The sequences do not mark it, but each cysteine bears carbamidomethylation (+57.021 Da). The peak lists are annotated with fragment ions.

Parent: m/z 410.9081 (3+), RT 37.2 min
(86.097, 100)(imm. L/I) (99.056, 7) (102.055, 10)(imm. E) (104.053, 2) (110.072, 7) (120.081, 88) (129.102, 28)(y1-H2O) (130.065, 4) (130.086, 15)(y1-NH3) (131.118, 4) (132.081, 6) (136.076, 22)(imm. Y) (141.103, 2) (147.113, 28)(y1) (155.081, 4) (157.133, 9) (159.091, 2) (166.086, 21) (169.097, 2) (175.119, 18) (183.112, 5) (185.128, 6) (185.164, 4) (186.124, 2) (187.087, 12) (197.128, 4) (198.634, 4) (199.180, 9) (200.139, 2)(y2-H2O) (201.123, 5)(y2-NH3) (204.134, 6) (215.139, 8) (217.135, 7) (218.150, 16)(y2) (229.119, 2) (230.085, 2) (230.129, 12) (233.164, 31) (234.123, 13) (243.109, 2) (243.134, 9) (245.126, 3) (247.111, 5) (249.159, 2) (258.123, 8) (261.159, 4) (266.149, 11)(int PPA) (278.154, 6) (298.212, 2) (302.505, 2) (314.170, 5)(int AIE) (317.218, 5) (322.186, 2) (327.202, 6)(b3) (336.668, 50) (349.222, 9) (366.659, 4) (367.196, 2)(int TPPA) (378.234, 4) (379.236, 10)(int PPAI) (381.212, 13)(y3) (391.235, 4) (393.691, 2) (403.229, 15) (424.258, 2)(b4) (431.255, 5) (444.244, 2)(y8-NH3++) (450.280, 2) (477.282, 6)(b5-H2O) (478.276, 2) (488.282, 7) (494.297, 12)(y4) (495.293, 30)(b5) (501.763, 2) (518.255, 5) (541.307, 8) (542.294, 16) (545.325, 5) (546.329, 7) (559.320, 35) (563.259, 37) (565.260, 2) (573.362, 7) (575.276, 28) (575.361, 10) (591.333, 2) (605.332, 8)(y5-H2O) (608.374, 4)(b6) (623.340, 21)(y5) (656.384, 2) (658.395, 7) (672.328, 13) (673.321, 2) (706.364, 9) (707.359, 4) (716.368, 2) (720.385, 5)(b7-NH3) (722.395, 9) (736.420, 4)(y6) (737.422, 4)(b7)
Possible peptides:
1) KTPPAIELYAK (99%)
Mods: none; Molecular formula: C58H95N13O16; Precursor error: +0.4 ppm; Matched intensity: 36%; Neutral mass: 1229.702 Da; Stretches of unproven order: K1-P3
Probably co-isolated: FPGDLDR (2+), giving y1 175.119, b2 245.126, y3 403.229, y4 518.255, y5 575.276, y6 672.328

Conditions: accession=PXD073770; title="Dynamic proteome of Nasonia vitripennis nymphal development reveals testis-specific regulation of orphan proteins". The sample under study is from Nasonia vitripennis. Proteins were cut into peptides with trypsin. Acquisition was done on Q Exactive HF.